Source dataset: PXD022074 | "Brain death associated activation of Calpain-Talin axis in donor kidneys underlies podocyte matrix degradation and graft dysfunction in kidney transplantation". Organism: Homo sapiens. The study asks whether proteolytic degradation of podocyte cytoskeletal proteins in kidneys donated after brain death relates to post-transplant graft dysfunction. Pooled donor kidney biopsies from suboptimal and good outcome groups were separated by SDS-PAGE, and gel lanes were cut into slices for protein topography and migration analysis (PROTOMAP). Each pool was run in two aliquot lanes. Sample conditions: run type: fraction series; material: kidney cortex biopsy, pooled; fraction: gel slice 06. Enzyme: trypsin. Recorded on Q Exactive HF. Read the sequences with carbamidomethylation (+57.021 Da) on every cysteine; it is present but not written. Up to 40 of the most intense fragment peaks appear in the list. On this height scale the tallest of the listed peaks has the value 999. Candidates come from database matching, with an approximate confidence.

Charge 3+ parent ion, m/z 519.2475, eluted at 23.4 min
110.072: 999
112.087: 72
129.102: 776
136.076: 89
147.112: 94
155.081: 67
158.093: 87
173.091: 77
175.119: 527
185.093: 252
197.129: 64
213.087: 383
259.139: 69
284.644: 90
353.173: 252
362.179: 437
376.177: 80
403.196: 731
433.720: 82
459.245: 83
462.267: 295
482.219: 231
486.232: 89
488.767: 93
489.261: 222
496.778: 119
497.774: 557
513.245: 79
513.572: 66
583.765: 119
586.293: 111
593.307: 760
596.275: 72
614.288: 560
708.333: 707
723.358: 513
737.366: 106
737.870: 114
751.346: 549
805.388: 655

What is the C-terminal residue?
Arginine, R.

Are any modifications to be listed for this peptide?
No, there is none to report.

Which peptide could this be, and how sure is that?
EAREQHPDMSVTR [very strong, 99%]

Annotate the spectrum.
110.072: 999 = immonium H
112.087: 72 = immonium R-NH3
129.102: 776 = n/a
136.076: 89 = n/a
147.112: 94 = n/a
155.081: 67 = n/a
158.093: 87 = y1-NH3
173.091: 77 = a2
175.119: 527 = y1
185.093: 252 = int. PD-CO
197.129: 64 = n/a
213.087: 383 = int. PD
259.139: 69 = y2-NH3
284.644: 90 = n/a
353.173: 252 = n/a
362.179: 437 = n/a
376.177: 80 = b6++
403.196: 731 = y7++
433.720: 82 = n/a
459.245: 83 = n/a
462.267: 295 = y4
482.219: 231 = b8++
486.232: 89 = b4
488.767: 93 = n/a
489.261: 222 = n/a
496.778: 119 = n/a
497.774: 557 = n/a
513.245: 79 = precursor-H2O+++
513.572: 66 = precursor-NH3+++
583.765: 119 = n/a
586.293: 111 = a5
593.307: 760 = y5
596.275: 72 = b5-H2O
614.288: 560 = b5
708.333: 707 = y6
723.358: 513 = n/a
737.366: 106 = n/a
737.870: 114 = n/a
751.346: 549 = b6
805.388: 655 = y7

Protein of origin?
Band 4.1-like protein 2 (EPB41L2, O43491), residues 978 to 990.

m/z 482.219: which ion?
At m/z 482.219: b8++, corresponding to the first 8 residues (EAREQHPD), charge 2+.